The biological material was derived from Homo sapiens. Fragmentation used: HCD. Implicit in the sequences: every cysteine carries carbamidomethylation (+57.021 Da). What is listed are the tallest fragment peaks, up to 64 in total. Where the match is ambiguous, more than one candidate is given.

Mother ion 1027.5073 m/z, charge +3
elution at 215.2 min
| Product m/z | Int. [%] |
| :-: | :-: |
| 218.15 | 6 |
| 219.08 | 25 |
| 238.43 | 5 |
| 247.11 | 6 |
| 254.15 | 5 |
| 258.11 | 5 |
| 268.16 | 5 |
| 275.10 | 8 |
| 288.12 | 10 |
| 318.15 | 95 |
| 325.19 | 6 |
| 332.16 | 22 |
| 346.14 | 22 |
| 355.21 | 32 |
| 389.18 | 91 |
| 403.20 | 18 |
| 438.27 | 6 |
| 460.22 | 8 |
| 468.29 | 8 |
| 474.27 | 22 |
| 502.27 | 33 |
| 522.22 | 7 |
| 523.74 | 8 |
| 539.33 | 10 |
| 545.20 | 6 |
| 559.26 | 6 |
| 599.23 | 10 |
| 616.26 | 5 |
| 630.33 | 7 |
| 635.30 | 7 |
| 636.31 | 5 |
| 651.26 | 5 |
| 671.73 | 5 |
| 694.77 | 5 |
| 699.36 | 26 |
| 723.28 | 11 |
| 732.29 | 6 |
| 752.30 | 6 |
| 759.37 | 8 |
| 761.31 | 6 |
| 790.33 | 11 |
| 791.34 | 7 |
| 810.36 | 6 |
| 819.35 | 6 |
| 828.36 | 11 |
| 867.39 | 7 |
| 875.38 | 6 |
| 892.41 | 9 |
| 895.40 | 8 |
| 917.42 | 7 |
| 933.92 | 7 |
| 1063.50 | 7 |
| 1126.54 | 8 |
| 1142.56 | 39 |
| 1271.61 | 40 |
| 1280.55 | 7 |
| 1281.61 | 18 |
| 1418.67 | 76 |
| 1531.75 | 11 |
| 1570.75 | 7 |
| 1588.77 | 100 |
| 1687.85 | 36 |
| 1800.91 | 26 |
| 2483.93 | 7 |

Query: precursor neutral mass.
First m/z − 1.00728, then × 3: 3079.500 Da.

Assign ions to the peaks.
ion	m/z
y(14)	1588.77
b(3)	318.15
b(4)	389.18
y(12)	1418.67
y(11)	1271.61
y(10)	1142.56
y(15)	1687.85
b(5)	502.27
y(3)	355.21
y(6)	699.36
y(16)	1800.91
internal M(+15.99)A	219.08
internal M(+15.99)AL	332.16
a(5)	474.27
y(23)-NH3(2+)	1281.61
y(13)	1531.75
internal EAS	288.12
y(5)	539.33
b(7)	759.37
y(4)	468.29
internal M(+15.99)ALQ	460.22
b(6)	630.33
y(14)-H2O	1570.75
b(5)-CH4SO	438.27
internal VM(+15.99)	247.11
y(2)	218.15
b(4)-CH4SO	325.19
internal QE	258.11
y(11)(2+)	636.31
b(3)-CH4SO	254.15

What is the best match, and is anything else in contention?
1. AVM(+15.99)ALQEASEAYLVGLFEDTNLCAIHAK (confidence 0.98)

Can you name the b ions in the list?
b3, b4, b5, b6 and b7.

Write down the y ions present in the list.
y2, y3, y4, y5, y6, y10, y11, y12, y13, y14, y15 and y16.